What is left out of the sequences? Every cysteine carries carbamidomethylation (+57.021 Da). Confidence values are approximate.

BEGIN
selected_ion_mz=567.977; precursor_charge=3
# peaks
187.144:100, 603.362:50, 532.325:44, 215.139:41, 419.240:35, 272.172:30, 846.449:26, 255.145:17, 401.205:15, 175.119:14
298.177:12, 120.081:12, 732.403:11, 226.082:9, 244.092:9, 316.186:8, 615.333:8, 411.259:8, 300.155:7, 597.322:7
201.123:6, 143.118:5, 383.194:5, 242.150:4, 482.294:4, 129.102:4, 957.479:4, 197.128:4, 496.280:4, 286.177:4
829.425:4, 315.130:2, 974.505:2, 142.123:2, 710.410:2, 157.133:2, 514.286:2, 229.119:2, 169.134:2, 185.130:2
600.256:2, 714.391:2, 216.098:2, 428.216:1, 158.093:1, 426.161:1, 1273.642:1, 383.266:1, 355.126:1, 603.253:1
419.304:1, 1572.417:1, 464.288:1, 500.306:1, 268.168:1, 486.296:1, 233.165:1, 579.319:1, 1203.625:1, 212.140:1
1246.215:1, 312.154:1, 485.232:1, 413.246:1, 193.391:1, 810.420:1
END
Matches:
  TLTLADLQNEALFPR (0.99)
Modifications: none
Molecular formula: C76H124N20O24
Theoretical neutral mass: 1700.9097 Da
Share of listed intensity explained: 92%
Bond coverage: 13 of 14
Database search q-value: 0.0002
Protein: Sulfite oxidase (BJF96_g10197, A0A2J8CWI5)
Location: 160-174
Organism: Verticillium dahliae
Residues whose order the peaks leave open: T1-L2
Annotated peaks:
120.081 imm F
157.133 internal-LA-CO
158.093 y(1)-NH3
175.119 y(1)
185.130 internal-LA
187.144 a(2)
197.128 b(2)-H2O
201.123 internal-DL-CO
215.139 b(2)
216.098 internal-NE-CO
226.082 internal-NE-H2O
229.119 internal-DL
242.150 internal-LQ
244.092 internal-NE
255.145 y(2)-NH3
268.168 internal-TLA-H2O
272.172 y(2)
286.177 internal-TLA
298.177 b(3)-H2O
300.155 internal-LAD
315.130 internal-NEA
316.186 b(3)
401.205 internal-TLAD
411.259 b(4)-H2O
419.240 y(3)
428.216 internal-ADLQ
482.294 b(5)-H2O
485.232 internal-LQNE
500.306 b(5)
532.325 y(4)
597.322 b(6)-H2O
603.362 y(5)
615.333 b(6)
710.410 b(7)-H2O
714.391 y(6)-H2O
732.403 y(6)
829.425 y(7)-NH3
846.449 y(7)
957.479 y(8)-NH3
974.505 y(8)
1273.642 y(11)

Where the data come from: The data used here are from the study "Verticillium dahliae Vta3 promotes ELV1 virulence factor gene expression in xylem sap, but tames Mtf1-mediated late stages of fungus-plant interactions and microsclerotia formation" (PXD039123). Sample species: Verticillium dahliae JR2. Sample details: strain: JR2; material: mycelium; medium: potato dextrose medium; time: 5 days growth; extract: GFP-Trap pull-down eluate. The protease here was trypsin. Data acquired on Q Exactive HF. Note that fragments of known charge are reported as if singly charged.